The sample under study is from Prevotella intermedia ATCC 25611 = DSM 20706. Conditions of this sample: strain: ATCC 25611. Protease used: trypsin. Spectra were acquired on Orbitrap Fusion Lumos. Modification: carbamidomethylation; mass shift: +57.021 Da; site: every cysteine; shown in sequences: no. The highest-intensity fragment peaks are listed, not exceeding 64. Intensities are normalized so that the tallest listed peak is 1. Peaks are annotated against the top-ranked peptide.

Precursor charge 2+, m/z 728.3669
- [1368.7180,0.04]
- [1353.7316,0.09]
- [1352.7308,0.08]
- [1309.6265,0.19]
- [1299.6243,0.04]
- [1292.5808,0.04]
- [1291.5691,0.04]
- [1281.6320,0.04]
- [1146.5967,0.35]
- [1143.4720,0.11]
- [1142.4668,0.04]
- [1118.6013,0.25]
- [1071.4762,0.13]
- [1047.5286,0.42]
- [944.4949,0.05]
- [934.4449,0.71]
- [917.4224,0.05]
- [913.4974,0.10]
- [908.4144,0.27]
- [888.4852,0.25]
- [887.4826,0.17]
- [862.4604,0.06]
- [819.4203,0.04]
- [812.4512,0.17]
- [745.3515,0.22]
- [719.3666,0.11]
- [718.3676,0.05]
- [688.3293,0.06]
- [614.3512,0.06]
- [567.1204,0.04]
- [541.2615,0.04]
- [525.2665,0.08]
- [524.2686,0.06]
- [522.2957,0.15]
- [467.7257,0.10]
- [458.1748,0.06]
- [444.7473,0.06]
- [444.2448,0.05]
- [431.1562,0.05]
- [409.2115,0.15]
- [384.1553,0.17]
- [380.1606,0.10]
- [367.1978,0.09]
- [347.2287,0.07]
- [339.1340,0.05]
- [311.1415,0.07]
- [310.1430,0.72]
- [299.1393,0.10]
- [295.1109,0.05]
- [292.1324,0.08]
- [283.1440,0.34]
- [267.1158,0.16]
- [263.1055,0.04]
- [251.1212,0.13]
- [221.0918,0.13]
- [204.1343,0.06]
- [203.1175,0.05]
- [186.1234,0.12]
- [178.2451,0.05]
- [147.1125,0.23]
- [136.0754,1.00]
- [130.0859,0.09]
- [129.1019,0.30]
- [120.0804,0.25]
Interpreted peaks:
m/z 147.1125: y1 +K
m/z 310.1430: y2 +M[+31.9898]
m/z 409.2115: y3 +V
m/z 522.2957: y4 +L
m/z 1299.6243: y11
m/z 718.3676: b6
m/z 819.4203: b7 +T
m/z 934.4449: b8 +D
m/z 467.7257: b8++
m/z 1047.5286: b9 +L
m/z 524.2686: b9++
m/z 1146.5967: b10 +V
m/z 1309.6265: b11 +M[+31.9898]
m/z 129.1019: y1-H2O
m/z 130.0859: y1-NH3
m/z 292.1324: y2-H2O
m/z 1281.6320: y11-H2O
m/z 917.4224: b8-NH3
m/z 1118.6013: a10
m/z 719.3666: p-H2O++
m/z 263.1055: internal VM[+31.9898]
m/z 267.1158: internal MY-CO
m/z 295.1109: internal MY
m/z 136.0754: Imm-Y
Candidate sequences:
* RPGLMYTDLVM[+31.9898]K	90%
Monoisotopic mass: 1454.7262 Da | Mass error: -4.7 ppm | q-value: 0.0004 | Observed mass: 1454.719 Da | Order not shown by the fragments: P2-Y6